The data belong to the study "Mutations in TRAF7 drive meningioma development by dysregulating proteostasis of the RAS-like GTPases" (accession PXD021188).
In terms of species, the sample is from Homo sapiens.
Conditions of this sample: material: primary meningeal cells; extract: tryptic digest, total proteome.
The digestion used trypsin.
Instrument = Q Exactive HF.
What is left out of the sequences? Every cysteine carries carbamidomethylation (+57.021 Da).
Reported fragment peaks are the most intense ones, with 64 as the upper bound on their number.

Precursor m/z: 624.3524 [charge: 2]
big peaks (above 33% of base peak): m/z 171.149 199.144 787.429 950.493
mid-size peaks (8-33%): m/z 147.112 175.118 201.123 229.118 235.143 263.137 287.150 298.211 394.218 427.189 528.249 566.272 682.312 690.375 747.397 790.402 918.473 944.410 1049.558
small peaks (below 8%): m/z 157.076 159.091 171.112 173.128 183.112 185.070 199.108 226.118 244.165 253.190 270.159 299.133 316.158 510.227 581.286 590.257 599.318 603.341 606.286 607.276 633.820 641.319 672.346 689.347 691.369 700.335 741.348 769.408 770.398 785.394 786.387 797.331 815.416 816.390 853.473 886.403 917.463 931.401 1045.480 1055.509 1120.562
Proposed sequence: VVVYPSNQTLK (0.99)
Mods: none; Monoisotopic mass: 1246.6921 Da; Mass error: -1.5 ppm; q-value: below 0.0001; From protein: Probable tRNA(His) guanylyltransferase (THG1L, Q9NWX6); Position in protein: 160-170; Measured neutral mass: 1246.690 Da; Residues whose order the peaks leave open: N7-L10
Peak identities: y(1) 147.11; a(2) 171.15; b(2) 199.14; int VY-CO 235.14; int VY 263.14; b(3) 298.21; int PSN 299.13; y(7)++ 394.22; int PSNQ 427.19; y(5) 603.34; int PSNQTL 641.32; y(6) 690.38; y(7)-NH3 770.40; y(7) 787.43; y(8) 950.49; y(9) 1049.56